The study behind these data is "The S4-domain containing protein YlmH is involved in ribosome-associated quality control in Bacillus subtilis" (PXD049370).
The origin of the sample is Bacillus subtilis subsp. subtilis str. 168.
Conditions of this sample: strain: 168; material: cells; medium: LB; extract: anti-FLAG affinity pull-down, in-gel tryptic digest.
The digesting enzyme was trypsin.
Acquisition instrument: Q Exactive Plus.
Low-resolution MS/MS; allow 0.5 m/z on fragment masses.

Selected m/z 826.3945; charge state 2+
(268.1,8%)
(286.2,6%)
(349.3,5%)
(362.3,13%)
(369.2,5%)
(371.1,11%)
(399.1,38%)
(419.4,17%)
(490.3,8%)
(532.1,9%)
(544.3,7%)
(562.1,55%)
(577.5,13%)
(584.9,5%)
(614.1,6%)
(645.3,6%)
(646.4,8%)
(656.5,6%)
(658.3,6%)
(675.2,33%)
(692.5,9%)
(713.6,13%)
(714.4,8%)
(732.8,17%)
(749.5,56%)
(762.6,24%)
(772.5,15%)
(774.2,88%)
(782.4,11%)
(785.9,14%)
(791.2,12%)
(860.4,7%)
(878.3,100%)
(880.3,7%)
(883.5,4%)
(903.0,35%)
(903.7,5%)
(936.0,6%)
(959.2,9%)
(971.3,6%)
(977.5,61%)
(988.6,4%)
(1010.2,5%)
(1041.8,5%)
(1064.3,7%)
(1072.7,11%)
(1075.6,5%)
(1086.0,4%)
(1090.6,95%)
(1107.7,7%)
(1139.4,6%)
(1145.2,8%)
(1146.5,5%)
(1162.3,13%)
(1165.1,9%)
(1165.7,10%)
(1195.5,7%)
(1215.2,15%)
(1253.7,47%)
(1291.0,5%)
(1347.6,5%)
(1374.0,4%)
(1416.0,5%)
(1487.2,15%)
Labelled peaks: y4+ at 362.3 | y5+ +G at 419.4 | y6+ +A at 490.3 | y7+ +S at 577.5 | y8+ +D at 692.5 | y9+ +G at 749.5 | y10+ +E at 878.3 | y11+ +V at 977.5 | y12+ +L at 1090.6 | y13+ +Y at 1253.7 | b2+ +[Acetyl]-NE at 286.2 | b3+ +L at 399.1 | b4+ +Y at 562.1 | b5+ +L at 675.2 | b6+ +V at 774.2 | b9+ +EGD at 1075.6 | b10+ +S at 1162.3 | b13+ +AGG at 1347.6 | y10-H2O+ at 860.4 | b2-H2O+ at 268.1 | b4-H2O+ at 544.3 | b5-NH3+ at 658.3 | a3+ at 371.1
Proposed peptide: [Acetyl]-NELYLVEGDSAGGSAK - 90%
Molecular formula: C70H110N18O28
Error: +0.5 ppm
Explained intensity: 66%
Cleavages seen: 12 of 15
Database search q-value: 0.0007
Organism: Bacillus subtilis
Measured neutral mass: 1650.774 Da